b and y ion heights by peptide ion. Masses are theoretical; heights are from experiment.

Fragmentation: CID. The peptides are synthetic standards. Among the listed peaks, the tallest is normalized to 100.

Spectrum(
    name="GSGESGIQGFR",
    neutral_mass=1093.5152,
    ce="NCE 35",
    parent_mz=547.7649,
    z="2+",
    data=[(175.119, 11, "y1"), (202.082, 1, "b3"), (322.187, 14, "y2"), (331.125, 23, "b4"), (339.190, 1, "y6++"), (379.209, 96, "y3"), (418.157, 18, "b5"), (447.227, 5, "y8++"), (475.738, 38, "y9++"), (507.267, 87, "y4"), (519.254, 6, "y10++"), (588.262, 23, "b7"), (620.352, 23, "y5"), (677.373, 73, "y6"), (716.321, 36, "b8"), (764.405, 100, "y7"), (773.342, 5, "b9"), (893.448, 6, "y8"), (920.411, 17, "b10"), (950.469, 9, "y9")]
)

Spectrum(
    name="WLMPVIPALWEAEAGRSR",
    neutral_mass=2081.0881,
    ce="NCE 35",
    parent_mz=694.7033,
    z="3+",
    data=[(209.630, 1, "y3++"), (238.140, 1, "y4++"), (262.151, 1, "y2"), (300.171, 23, "b2"), (338.180, 1, "y6++"), (373.699, 1, "y7++"), (418.252, 1, "y3"), (431.211, 12, "b3"), (438.220, 1, "y8++"), (475.274, 1, "y4"), (528.264, 1, "b4"), (531.260, 1, "y9++"), (546.311, 1, "y5"), (587.802, 1, "y10++"), (623.320, 1, "y11++"), (627.332, 1, "b5"), (671.847, 5, "y12++"), (675.353, 1, "y6"), (728.389, 3, "y13++"), (740.416, 1, "b6"), (746.390, 1, "y7"), (777.923, 2, "y14++"), (826.449, 85, "y15++"), (875.433, 1, "y8"), (891.970, 100, "y16++"), (908.506, 1, "b8"), (948.512, 4, "y17++"), (954.495, 1, "b17++"), (1021.590, 1, "b9"), (1061.512, 1, "y9"), (1174.596, 1, "y10"), (1245.633, 1, "y11"), (1336.712, 1, "b11"), (1342.686, 1, "y12")]
)

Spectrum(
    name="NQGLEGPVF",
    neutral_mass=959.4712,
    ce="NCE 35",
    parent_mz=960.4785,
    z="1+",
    data=[(300.130, 12, "b3"), (362.207, 14, "y3"), (413.214, 16, "b4"), (419.229, 27, "y4"), (542.257, 73, "b5"), (548.271, 46, "y5"), (599.278, 30, "b6"), (661.356, 18, "y6"), (696.331, 4, "b7"), (718.377, 53, "y7"), (795.400, 100, "b8"), (846.436, 20, "y8")]
)

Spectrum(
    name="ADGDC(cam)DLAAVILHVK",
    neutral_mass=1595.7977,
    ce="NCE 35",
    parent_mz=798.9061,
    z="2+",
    data=[(244.093, 1, "b3"), (246.181, 4, "y2"), (359.120, 5, "b4"), (383.240, 26, "y3"), (390.261, 1, "y7++"), (482.321, 1, "y9++"), (496.324, 43, "y4"), (519.150, 4, "b5"), (609.408, 85, "y5"), (619.850, 26, "y11++"), (634.177, 19, "b6"), (676.319, 5, "b13++"), (677.363, 11, "y12++"), (705.874, 100, "y13++"), (708.477, 54, "y6"), (725.853, 8, "b14++"), (747.261, 20, "b7"), (763.388, 14, "y14++"), (779.514, 82, "y7"), (818.299, 18, "b8"), (850.551, 84, "y8"), (889.336, 18, "b9"), (963.635, 38, "y9"), (988.404, 30, "b10"), (1078.662, 27, "y10"), (1101.488, 19, "b11"), (1214.572, 10, "b12"), (1238.693, 13, "y11"), (1351.631, 15, "b13"), (1353.719, 1, "y12"), (1410.741, 2, "y13"), (1450.699, 15, "b14"), (1525.768, 1, "y14")]
)

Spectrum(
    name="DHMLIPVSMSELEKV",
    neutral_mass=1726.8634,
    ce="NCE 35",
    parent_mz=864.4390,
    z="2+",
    data=[(246.181, 1, "y2"), (253.093, 3, "b2"), (375.224, 1, "y3"), (384.134, 17, "b3"), (418.215, 1, "y7++"), (447.231, 1, "b8++"), (488.308, 1, "y4"), (497.218, 27, "b4"), (511.265, 1, "y9++"), (556.267, 1, "b10++"), (559.792, 1, "y10++"), (610.302, 46, "b5"), (616.334, 1, "y11++"), (617.350, 1, "y5"), (677.331, 1, "b12++"), (704.383, 2, "y6"), (707.354, 1, "b6"), (738.396, 1, "y13++"), (741.852, 2, "b13++"), (805.899, 7, "b14++"), (806.423, 10, "b7"), (806.925, 10, "y14++"), (835.423, 4, "y7"), (893.455, 1, "b8"), (922.455, 4, "y8"), (1021.523, 1, "y9"), (1024.495, 1, "b9"), (1111.527, 1, "b10"), (1118.576, 100, "y10"), (1231.660, 15, "y11"), (1240.570, 2, "b11"), (1344.744, 7, "y12"), (1353.654, 2, "b12"), (1475.785, 6, "y13"), (1482.697, 5, "b13"), (1610.792, 1, "b14")]
)

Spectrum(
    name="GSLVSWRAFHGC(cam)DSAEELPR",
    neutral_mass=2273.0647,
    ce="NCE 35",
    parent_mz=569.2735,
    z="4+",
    data=[(175.119, 4, "y1"), (193.132, 1, "y3++"), (257.653, 3, "y4++"), (258.145, 2, "b3"), (272.172, 37, "y2"), (322.174, 16, "y5++"), (357.213, 8, "b4"), (357.693, 8, "y6++"), (381.202, 1, "b10+++"), (385.256, 34, "y3"), (393.716, 1, "b7++"), (400.209, 1, "b11+++"), (401.209, 1, "y7++"), (424.188, 1, "y11+++"), (429.235, 1, "b8++"), (444.245, 3, "b5"), (453.552, 1, "b12+++"), (473.210, 1, "y12+++"), (502.769, 2, "b9++"), (514.298, 65, "y4"), (520.905, 25, "b14+++"), (538.737, 58, "y9++"), (587.599, 45, "b16+++"), (599.809, 2, "b11++"), (630.325, 1, "b6"), (630.613, 43, "b17+++"), (639.960, 6, "y16+++"), (643.341, 40, "y5"), (668.307, 11, "b18+++"), (672.983, 6, "y17+++"), (679.825, 2, "b12++"), (700.658, 2, "b19+++"), (709.312, 3, "y12++"), (710.678, 16, "y18+++"), (714.378, 7, "y6"), (737.338, 7, "b13++"), (739.688, 2, "y19+++"), (744.830, 2, "y13++"), (780.854, 53, "b14++"), (786.426, 1, "b7"), (801.410, 1, "y7"), (816.373, 100, "b15++"), (822.881, 1, "y14++"), (857.463, 1, "b8"), (880.894, 31, "b16++"), (916.437, 1, "y8"), (945.415, 33, "b17++"), (959.437, 1, "y16++"), (1001.957, 1, "b18++"), (1004.531, 1, "b9"), (1008.971, 1, "y17++"), (1050.484, 1, "b19++"), (1076.468, 1, "y9"), (1109.029, 1, "y19++"), (1141.590, 1, "b10")]
)

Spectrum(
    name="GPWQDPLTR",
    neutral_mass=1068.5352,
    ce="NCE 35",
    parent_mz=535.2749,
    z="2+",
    data=[(155.081, 2, "b2"), (175.119, 4, "y1"), (276.167, 8, "y2"), (301.169, 1, "y5++"), (341.161, 28, "b3"), (365.198, 1, "y6++"), (389.251, 4, "y3"), (458.238, 60, "y7++"), (469.219, 31, "b4"), (486.303, 100, "y4"), (506.764, 14, "y8++"), (584.246, 55, "b5"), (601.330, 86, "y5"), (681.299, 5, "b6"), (729.389, 63, "y6"), (794.383, 4, "b7"), (895.431, 7, "b8"), (915.468, 28, "y7")]
)

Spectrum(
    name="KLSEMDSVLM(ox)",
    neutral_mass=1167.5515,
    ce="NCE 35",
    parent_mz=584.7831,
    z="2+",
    data=[(166.053, 8, "y1"), (242.186, 3, "b2"), (279.137, 45, "y2"), (295.154, 1, "b5++"), (329.218, 2, "b3"), (378.206, 4, "y3"), (445.718, 1, "b8++"), (458.261, 7, "b4"), (465.238, 9, "y4"), (502.260, 3, "b9++"), (589.301, 1, "b5"), (704.328, 15, "b6"), (711.305, 7, "y6"), (791.360, 6, "b7"), (840.348, 5, "y7"), (890.429, 70, "b8"), (927.380, 5, "y8"), (1003.513, 100, "b9"), (1040.464, 1, "y9")]
)

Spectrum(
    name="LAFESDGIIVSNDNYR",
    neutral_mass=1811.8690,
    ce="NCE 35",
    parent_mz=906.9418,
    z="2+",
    data=[(332.197, 1, "b3"), (338.182, 2, "y2"), (452.225, 5, "y3"), (461.239, 3, "b4"), (490.743, 1, "y8++"), (547.285, 1, "y9++"), (548.271, 1, "b5"), (567.252, 7, "y4"), (575.796, 1, "y10++"), (633.310, 1, "y11++"), (663.298, 6, "b6"), (681.295, 18, "y5"), (720.320, 6, "b7"), (768.327, 100, "y6"), (833.404, 38, "b8"), (850.400, 4, "y15++"), (867.396, 68, "y7"), (946.488, 27, "b9"), (980.480, 80, "y8"), (1045.556, 36, "b10"), (1093.564, 6, "y9"), (1132.589, 7, "b11"), (1150.585, 16, "y10"), (1246.631, 2, "b12"), (1265.612, 7, "y11"), (1352.644, 10, "y12"), (1361.658, 2, "b13"), (1475.701, 1, "b14"), (1481.687, 2, "y13"), (1628.755, 1, "y14"), (1638.765, 2, "b15"), (1699.792, 1, "y15")]
)

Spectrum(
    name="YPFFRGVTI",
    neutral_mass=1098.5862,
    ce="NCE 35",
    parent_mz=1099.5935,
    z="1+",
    data=[(389.239, 1, "y4"), (408.192, 14, "b3"), (545.341, 8, "y5"), (555.260, 12, "b4"), (692.409, 20, "y6"), (711.361, 100, "b5"), (768.383, 12, "b6"), (839.477, 59, "y7"), (867.451, 23, "b7"), (936.530, 9, "y8"), (968.499, 73, "b8")]
)